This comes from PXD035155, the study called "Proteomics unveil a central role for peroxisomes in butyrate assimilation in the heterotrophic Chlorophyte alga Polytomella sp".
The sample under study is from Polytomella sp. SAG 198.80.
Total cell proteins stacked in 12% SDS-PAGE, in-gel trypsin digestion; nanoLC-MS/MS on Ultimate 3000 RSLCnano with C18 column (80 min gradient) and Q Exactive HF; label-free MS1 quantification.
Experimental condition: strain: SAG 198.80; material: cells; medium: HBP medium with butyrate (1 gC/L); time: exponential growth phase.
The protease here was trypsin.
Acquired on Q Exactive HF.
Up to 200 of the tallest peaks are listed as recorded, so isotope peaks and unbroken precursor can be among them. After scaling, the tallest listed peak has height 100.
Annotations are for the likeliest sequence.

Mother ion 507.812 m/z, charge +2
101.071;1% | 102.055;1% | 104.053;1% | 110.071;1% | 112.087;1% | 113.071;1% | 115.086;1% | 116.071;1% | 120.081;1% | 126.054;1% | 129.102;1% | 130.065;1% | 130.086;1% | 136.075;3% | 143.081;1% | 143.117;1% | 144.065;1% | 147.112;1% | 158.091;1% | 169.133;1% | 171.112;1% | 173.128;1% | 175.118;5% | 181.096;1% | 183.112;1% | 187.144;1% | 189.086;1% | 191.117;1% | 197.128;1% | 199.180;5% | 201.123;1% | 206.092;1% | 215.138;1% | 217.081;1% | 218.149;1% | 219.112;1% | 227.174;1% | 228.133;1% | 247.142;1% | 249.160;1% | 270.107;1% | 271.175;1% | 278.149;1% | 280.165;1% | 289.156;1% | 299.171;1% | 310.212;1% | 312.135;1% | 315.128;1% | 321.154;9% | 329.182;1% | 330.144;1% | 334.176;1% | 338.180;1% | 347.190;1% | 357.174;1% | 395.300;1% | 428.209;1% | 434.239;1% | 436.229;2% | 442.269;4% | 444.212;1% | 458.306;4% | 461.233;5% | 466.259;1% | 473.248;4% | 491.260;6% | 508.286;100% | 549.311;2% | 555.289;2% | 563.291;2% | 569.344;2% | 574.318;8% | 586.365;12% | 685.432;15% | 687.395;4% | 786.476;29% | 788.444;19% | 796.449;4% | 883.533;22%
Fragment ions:
102.055  immonium E
129.102  y_1-H2O
130.086  y_1-NH3
147.112  y_1
199.180  a_2
201.123  y_2-NH3
218.149  y_2
227.174  b_2
310.212  b_3-H2O
315.128  internal NEA
329.182  y_3-H2O
347.190  y_3
357.174  internal LNE
428.209  internal LNEA
442.269  y_8-H2O²⁺
444.212  y_4-NH3
461.233  y_4
574.318  y_5
687.395  y_6
788.444  y_7
Match: LLTLLNEAK
Estimated confidence: near certain, 99%
Modifications: none
Molecular formula: C46H83N11O14
Calculated monoisotopic mass: 1013.6121 Da
Intensity explained: 18%
Backbone bonds with an ion: 7 of 8
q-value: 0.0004
Protein: 3-hydroxyacyl-CoA dehydrogenase (PPAR00522_LOCUS4198, A0A7S0UTE4)
Residues: 566-574
Observed mass: 1013.609 Da
Residues whose order the peaks leave open: none